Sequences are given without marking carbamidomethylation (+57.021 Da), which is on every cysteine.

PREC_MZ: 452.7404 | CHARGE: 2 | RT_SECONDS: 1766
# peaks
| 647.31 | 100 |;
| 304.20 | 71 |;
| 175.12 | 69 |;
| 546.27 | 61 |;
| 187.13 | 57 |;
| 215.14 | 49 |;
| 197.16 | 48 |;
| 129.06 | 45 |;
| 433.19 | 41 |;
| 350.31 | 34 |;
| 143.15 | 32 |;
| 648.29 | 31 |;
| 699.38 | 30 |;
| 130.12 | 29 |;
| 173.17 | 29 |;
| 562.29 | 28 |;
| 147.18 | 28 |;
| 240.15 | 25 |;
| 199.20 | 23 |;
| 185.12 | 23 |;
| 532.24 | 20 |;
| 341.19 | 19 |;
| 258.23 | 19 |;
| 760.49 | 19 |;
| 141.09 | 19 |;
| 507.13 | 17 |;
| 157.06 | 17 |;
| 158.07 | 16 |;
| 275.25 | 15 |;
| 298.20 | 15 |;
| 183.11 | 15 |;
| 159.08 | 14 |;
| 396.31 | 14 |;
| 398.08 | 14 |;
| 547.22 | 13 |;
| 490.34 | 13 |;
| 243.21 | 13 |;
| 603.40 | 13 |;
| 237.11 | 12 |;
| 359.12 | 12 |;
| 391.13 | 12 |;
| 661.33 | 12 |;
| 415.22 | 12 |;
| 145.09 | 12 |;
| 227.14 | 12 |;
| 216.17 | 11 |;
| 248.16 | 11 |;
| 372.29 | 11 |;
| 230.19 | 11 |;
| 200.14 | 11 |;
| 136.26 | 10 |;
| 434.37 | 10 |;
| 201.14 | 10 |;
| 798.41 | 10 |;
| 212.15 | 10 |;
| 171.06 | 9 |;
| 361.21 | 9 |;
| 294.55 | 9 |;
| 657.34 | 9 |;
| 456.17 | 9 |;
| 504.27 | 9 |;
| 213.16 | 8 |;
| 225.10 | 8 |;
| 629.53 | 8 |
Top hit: GSLTLEER, secure, 99%
Modified residues: none
Matched intensity: 39%
Organism: Mycolicibacterium smegmatis
Precursor neutral mass: 903.466 Da
Ion assignments: {"175.12": "y1", "304.20": "y2", "433.19": "y3", "546.27": "y4", "647.31": "y5", "760.49": "y6", "145.09": "b2", "258.23": "b3", "359.12": "b4", "157.06": "y1-H2O", "240.15": "b3-H2O", "341.19": "b4-H2O", "230.19": "a3", "415.22": "y3-H2O or y7-H2O++", "434.37": "y3 isotope", "547.22": "y4 isotope", "648.29": "y5 isotope"}

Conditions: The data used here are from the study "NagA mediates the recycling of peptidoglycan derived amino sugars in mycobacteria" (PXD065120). The material is from Mycolicibacterium smegmatis. Recorded for this sample: material: whole cells; medium: Middlebrook 7H9; time: mid-exponential phase (OD600 0.8); genotype: wild type. Proteins were digested with trypsin. The measurements were made on Orbitrap Fusion. Fragment m/z values are accurate only to about 0.5.